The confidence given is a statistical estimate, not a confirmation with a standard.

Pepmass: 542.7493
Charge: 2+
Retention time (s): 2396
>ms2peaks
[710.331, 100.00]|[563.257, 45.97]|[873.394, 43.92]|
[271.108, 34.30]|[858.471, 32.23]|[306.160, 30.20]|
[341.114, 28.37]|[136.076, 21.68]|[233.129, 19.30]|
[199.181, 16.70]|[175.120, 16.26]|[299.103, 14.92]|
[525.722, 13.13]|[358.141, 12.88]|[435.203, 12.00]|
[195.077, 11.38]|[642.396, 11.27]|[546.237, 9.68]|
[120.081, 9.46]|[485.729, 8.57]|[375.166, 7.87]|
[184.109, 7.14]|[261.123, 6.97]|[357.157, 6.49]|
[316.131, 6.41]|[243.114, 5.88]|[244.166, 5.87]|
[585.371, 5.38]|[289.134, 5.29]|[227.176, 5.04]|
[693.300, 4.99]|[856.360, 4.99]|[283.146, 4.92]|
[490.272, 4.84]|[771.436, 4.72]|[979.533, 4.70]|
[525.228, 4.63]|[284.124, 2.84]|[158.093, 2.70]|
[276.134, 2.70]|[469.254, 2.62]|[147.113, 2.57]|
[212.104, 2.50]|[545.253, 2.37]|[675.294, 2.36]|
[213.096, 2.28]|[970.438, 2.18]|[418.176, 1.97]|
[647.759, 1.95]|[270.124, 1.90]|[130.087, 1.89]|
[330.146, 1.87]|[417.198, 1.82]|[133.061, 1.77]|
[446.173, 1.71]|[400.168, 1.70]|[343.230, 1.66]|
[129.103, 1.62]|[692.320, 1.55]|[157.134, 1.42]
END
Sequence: NPYFQEMR - 99%
PTMs: none; Formula: C48H69N13O14S; Precursor error: +3.0 ppm; Matched intensity: 63%; Backbone bonds with an ion: 7 of 7; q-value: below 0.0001; Measured neutral mass: 1083.484 Da; Order taken from the database: none
Fragment annotation:
mz,ion
120.081,Imm-F
136.076,Imm-Y
158.093,y1-NH3
175.120,y1
184.109,a2
195.077,b2-NH3
212.104,b2
233.129,int. PY-CO
261.123,int. PY
276.134,int. FQ
289.134,y2-NH3
306.160,y2
357.157,b3-H2O
358.141,b3-NH3
375.166,b3
417.198,y3-H2O
418.176,y3-NH3
435.203,y3
485.729,y7^2
545.253,y4-H2O
546.237,y4-NH3
563.257,y4
692.320,y5-H2O
693.300,y5-NH3
710.331,y5
856.360,y6-NH3
873.394,y6
970.438,y7
Apparently also in the isolation window: LLSEGPIVTR (2+), giving b2 227.176, y5 585.371, y6 642.396, y7 771.436, y8 858.471

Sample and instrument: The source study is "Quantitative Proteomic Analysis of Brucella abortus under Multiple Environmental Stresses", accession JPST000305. The sample material stems from Brucella abortus. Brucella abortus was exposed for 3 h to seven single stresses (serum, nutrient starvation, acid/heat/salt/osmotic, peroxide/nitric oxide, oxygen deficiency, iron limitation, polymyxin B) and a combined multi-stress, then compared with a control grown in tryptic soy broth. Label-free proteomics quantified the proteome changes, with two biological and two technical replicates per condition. Sample details: strain: 104-M; material: cells. The protease here was trypsin. The peptides were measured on Q Exactive.